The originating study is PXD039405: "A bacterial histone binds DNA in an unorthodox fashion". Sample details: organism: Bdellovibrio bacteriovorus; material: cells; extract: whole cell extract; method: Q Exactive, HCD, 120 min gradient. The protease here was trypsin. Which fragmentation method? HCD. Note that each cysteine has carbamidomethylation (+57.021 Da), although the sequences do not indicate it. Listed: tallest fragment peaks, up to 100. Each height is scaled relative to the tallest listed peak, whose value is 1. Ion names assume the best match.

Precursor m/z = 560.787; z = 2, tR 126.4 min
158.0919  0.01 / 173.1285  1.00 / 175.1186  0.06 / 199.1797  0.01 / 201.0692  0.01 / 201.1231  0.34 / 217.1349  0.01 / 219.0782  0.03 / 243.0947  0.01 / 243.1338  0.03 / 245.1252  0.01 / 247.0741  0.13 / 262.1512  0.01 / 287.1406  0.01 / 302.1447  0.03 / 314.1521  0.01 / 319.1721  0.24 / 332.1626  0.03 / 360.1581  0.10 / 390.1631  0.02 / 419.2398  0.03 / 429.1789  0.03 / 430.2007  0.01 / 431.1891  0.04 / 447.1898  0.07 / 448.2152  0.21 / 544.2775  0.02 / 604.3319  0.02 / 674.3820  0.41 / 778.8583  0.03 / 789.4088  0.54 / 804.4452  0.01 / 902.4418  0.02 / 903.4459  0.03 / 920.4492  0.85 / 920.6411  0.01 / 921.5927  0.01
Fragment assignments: 175.1186: y1, 262.1512: y2, 319.1721: y3, 448.2152: y4, 674.3820: y6, 789.4088: y7, 920.4492: y8, 201.1231: b2, 332.1626: b3, 447.1898: b4, 158.0919: y1-NH3, 245.1252: y2-NH3, 302.1447: y3-NH3, 430.2007: y4-H2O, 431.1891: y4-NH3, 544.2775: y5-NH3, 902.4418: y8-H2O, 314.1521: b3-H2O, 429.1789: b4-H2O, 173.1285: a2, 219.0782: internal-MD-CO, 243.1338: internal-LE, 247.0741: internal-MD, 360.1581: internal-IMD
First choice: SIMDILEGSR - 99%
Cleavages seen: 7 of 9 | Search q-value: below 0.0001 | Residues the ladder does not order: S1-I2